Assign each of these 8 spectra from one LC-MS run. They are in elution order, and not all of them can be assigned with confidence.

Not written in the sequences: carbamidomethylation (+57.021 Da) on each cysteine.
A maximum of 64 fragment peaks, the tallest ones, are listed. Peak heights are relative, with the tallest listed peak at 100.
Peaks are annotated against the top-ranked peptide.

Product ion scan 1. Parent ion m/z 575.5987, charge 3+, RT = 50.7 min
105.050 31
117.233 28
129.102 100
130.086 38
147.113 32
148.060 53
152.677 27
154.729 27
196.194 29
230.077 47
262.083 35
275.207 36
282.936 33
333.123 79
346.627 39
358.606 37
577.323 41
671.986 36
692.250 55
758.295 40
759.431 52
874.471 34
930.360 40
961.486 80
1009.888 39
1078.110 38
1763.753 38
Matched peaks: y1 (147.113); y2 (275.207); y7 (759.431); y8 (874.471); y9 (961.486); b2 (262.083); b3 (333.123); b6 (692.250); y1-H2O (129.102); y1-NH3 (130.086)
Candidates:
#1 M[Oxidation]NAMNNASDNAADLKK selected as M+1, near certain, 99%
Modifications: oxidation on M1

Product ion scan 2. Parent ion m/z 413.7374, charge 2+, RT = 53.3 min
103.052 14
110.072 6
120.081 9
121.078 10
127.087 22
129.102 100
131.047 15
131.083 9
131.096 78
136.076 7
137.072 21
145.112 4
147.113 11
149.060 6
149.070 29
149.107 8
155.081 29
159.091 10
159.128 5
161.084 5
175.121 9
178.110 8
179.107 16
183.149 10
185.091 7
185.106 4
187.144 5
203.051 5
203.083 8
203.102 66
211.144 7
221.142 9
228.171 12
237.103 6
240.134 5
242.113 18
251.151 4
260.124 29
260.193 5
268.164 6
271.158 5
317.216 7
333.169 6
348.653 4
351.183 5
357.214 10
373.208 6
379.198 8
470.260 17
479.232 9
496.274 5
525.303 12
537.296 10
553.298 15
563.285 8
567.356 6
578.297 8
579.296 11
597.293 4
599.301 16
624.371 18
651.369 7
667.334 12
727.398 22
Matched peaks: y2 (203.102); y3 (260.124); y4 (373.208); y5 (470.260); y6 (599.301); y7 (727.398); b2 (228.171); b3 (357.214); b6 (624.371); y2-H2O (185.091); y3-H2O (242.113); b2-NH3 (211.144); int. PLG (268.164)
Candidates:
#1 VKEPLGPS, near certain, 99%
Modifications: none

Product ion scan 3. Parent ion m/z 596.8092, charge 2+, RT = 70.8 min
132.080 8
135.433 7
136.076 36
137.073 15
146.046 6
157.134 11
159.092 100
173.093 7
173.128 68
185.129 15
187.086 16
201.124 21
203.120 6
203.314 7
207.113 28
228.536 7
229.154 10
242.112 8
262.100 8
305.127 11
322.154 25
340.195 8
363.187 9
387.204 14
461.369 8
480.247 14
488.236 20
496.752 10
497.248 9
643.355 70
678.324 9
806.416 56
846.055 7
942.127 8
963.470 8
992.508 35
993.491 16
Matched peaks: y6 (643.355); y7 (806.416); y8 (992.508); y8²⁺ (496.752); b2 (201.124); b3 (387.204); b6 (678.324); y8-NH3²⁺ (488.236); a2 (173.128); Imm-Y (136.076); Imm-W (159.092)
Candidates:
#1 SIWYGADRPK, toss-up, 60%

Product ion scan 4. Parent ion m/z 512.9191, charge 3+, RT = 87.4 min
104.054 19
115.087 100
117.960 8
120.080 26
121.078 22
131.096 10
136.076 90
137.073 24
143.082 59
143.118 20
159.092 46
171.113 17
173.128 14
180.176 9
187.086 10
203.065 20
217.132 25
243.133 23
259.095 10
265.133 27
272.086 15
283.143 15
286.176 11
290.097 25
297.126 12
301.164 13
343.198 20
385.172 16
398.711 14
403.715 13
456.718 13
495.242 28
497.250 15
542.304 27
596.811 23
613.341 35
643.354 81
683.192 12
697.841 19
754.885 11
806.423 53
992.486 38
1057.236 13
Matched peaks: y6 (643.354); y7 (806.423); y7²⁺ (403.715); y8 (992.486); y10²⁺ (596.811); y12²⁺ (697.841); b2 (143.082); a2 (115.087); int. SD (203.065); int. SDS (290.097); Imm-Y (136.076); Imm-W (159.092)
Candidates:
#1 AASDSIWYGADRPK, very likely, 85%
Modifications: none

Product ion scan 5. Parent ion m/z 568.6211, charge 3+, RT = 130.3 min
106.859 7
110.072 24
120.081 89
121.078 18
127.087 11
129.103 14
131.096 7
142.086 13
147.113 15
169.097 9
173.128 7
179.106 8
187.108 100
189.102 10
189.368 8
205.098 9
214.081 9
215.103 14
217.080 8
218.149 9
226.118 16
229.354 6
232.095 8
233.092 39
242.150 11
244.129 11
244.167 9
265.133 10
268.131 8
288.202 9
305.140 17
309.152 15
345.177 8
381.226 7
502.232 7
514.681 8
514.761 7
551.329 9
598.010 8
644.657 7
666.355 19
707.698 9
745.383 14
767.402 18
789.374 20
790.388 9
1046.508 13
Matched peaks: y1 (147.113); y2 (244.167); y3 (381.226); y5 (551.329); y6 (666.355); y7 (767.402); b7 (789.374); y1-H2O (129.103); Imm-H (110.072); Imm-F (120.081)
Candidates:
#1 LPQYATDFTDGLHPK selected as M+1, near certain, 99%
Modifications: none

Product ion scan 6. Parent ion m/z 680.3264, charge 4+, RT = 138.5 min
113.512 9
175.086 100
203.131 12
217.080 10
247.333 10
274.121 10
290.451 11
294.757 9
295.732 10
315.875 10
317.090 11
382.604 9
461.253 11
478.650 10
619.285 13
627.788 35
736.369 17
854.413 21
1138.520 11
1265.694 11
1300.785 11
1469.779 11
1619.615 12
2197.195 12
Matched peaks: y7 (854.413); y11²⁺ (627.788); b7 (736.369); b10 (1138.520)
Candidates:
#1 GDN[Deamidated]HVLVLCEVLNPDSTPHETNTR, toss-up, 55%

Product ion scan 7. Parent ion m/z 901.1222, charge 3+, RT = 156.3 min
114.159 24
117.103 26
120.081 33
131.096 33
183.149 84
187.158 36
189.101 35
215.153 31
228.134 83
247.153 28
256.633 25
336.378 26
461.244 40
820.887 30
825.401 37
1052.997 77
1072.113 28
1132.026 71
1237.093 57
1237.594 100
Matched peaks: y18²⁺ (1052.997); y20²⁺ (1132.026); y22²⁺ (1237.093); b2 (228.134); Imm-F (120.081); y22²⁺+i (1237.594)
Candidates:
#1 VQPISAPQLSLDEIRDCTDNFGPK selected as M+1, toss-up, 60%

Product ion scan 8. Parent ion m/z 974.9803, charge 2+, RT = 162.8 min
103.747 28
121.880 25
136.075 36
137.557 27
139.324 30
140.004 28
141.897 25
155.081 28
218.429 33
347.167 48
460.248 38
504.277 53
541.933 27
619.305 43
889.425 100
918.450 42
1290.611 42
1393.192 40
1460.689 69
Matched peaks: y4 (504.277); y5 (619.305); y12 (1460.689); y15²⁺ (889.425); int. GP (155.081); Imm-Y (136.075)
Candidates:
#1 LGPGYGLDQEWIDTVER selected as M+1, very likely, 90%
Modifications: none

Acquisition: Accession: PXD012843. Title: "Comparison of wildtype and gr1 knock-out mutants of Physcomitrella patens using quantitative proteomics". Source species: Physcomitrium patens. Digestion of the proteins employed trypsin. MS instrument: Q Exactive | fragmentation: HCD.